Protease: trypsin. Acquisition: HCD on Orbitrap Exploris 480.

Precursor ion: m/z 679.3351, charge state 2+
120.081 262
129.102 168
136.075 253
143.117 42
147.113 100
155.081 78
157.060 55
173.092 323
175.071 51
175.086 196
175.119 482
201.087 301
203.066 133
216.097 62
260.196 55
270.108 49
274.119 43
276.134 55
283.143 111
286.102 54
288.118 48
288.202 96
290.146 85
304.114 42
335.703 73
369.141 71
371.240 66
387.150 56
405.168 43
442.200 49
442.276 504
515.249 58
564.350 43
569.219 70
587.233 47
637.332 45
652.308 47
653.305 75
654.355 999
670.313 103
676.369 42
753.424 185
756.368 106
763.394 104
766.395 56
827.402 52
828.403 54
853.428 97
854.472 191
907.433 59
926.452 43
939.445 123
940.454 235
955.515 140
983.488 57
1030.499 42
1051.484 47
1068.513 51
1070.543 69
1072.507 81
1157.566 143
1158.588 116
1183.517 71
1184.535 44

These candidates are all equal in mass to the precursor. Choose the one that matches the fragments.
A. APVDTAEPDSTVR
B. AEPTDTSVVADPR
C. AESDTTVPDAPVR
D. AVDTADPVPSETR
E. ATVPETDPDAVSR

Best fit: C
Matched b and y ions stand at 1 for A, 3 for B, 11 for C, 3 for D and 2 for E.

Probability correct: 0.99
Annotated peaks:
- 175.119: y1
- 371.240: y3
- 442.276: y4
- 654.355: y6
- 753.424: y7
- 854.472: y8
- 955.515: y9
- 1070.543: y10
- 1157.566: y11
- 201.087: b2
- 288.118: b3
- 637.332: y6-NH3
- 270.108: b3-H2O
- 587.233: b6-H2O
- 173.092: a2
- 175.071: internal-SD-CO
- 203.066: internal-SD
- 286.102: internal-SDT-H2O
- 304.114: internal-SDT